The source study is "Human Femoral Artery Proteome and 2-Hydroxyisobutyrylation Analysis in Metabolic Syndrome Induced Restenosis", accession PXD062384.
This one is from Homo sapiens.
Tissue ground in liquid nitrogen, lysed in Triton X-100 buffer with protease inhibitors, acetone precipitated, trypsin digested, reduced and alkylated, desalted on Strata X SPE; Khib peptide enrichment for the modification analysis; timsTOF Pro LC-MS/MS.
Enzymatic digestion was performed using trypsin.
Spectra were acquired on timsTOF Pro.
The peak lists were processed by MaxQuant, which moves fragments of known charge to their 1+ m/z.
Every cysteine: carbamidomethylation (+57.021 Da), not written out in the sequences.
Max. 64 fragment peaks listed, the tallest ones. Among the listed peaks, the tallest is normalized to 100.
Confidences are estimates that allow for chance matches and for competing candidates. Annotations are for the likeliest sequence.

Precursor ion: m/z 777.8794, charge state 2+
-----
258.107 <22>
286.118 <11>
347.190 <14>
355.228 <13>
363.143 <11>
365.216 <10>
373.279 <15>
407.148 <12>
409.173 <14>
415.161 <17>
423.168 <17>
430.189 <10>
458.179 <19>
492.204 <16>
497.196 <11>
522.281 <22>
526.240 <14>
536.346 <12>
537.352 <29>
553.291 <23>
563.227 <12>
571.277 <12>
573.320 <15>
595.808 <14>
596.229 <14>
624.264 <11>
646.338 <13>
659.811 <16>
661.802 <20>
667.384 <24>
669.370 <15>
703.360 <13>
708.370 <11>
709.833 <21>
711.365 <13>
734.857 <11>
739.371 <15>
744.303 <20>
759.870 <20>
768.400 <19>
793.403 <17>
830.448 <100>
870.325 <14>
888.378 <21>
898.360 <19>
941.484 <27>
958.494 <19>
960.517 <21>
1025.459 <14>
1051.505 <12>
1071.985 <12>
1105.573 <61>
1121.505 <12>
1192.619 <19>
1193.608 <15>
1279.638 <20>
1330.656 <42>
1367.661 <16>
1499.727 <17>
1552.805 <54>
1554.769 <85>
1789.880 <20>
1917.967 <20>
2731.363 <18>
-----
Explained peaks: 373.279 = y3+ | 536.346 = y4+ | 667.384 = y5+ | 830.448 = y6+ | 958.494 = y7+ | 1105.573 = y8+ | 553.291 = y8++ | 1192.619 = y9+ | 1279.638 = y10+ | 888.378 = b8+ | 941.484 = y7-NH3+ | 258.107 = b3-H2O+ | 409.173 = internal-SSSF | 423.168 = internal-QYM
Best candidate: TSSSSFQYMYLLK
Probability: 0.99
Elemental formula: C71H107N15O22S
Precursor mass error: +0.4 ppm
Share of listed intensity explained: 30%
Bond coverage: 8 of 12
Protein's organism: Homo sapiens
Precursor neutral mass: 1553.744 Da
Residues the ladder does not order: T1-S3, L11-K13